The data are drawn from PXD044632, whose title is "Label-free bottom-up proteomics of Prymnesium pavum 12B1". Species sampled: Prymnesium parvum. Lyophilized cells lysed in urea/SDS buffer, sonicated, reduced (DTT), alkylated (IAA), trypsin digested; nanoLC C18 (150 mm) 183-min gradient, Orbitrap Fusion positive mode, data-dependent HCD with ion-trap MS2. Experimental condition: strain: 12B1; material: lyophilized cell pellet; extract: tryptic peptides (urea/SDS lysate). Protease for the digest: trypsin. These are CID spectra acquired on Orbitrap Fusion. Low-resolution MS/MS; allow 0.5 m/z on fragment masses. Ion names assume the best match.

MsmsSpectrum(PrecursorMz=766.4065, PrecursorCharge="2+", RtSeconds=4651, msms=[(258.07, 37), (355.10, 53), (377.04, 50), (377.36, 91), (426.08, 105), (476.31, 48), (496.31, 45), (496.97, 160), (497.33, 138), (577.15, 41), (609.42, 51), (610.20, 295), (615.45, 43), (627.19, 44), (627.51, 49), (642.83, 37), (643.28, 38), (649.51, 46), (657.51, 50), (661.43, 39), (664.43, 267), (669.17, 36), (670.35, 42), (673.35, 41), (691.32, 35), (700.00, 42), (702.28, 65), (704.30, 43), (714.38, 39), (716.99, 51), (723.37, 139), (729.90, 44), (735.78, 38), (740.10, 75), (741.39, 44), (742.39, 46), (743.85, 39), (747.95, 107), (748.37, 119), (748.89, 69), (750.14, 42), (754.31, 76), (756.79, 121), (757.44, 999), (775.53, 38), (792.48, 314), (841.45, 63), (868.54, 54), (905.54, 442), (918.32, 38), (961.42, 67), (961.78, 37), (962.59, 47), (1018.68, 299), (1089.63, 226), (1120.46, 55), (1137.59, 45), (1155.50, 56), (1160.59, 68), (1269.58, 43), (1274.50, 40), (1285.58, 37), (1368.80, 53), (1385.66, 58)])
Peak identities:
377.36 y3 +MVK
476.31 y4 +V
577.15 y5 +T
664.43 y6 +S
792.48 y7 +Q
905.54 y8 +L
1018.68 y9 +L
1089.63 y10 +A
1160.59 y11 +A
258.07 b2 +QE
627.51 b6
868.54 b8 +LQ
1155.50 b11 +STV
355.10 b3-17
426.08 b4-17
496.31 b5-18
496.97 b5-17
609.42 b6-18
610.20 b6-17
723.37 b7-17
1137.59 b11-18
1269.58 b12-17
1368.80 b13-17
757.44 p-18(2+)
Candidate: QENAALLQSTVMVK
ID confidence: 99%
Mods: none
Chemical formula: C65H114N18O22S
Monoisotopic mass: 1530.8076 Da
Precursor error: -6.0 ppm
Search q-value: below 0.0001
Taxon: Prymnesium parvum
Precursor neutral mass: 1530.798 Da
Stretches of unproven order: Q1-E2, M12-K14